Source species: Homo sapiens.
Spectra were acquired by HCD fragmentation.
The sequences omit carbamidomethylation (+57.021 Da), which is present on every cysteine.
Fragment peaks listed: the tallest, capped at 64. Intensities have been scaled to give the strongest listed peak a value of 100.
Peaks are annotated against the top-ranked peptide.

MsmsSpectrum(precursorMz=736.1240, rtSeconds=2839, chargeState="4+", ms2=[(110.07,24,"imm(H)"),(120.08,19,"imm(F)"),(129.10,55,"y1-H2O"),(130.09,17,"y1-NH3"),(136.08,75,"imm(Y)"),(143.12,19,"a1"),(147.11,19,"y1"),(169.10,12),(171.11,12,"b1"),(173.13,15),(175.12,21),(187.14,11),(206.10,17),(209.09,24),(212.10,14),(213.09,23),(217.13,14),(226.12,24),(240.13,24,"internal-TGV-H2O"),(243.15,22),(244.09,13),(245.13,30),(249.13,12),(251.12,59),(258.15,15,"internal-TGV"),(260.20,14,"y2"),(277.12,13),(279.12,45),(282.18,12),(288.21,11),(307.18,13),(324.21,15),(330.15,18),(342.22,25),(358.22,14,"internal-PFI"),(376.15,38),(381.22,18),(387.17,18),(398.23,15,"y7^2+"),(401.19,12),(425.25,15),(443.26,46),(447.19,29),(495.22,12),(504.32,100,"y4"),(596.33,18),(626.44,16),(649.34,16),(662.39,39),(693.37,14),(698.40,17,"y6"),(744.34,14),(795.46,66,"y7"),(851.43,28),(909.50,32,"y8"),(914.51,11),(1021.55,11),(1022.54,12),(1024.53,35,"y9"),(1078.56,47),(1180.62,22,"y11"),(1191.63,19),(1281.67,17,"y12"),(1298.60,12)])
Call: (+42.01)-KVTPNGYTLDQCIQTGVDNPGHPFIK
Posterior probability: 90%
Modifications: acetylation on the N-terminus
Chemical formula: C130H201N35O41S
Calculated mass: 2940.4440 Da
Mass error: +7.8 ppm
Protein: Creatine kinase S-type, mitochondrial (CKMT2, P17540)
Location: 79-104
Observed mass: 2940.467 Da
Order taken from the database: V2-Q14, G16-V17, G21-H22, P23-F24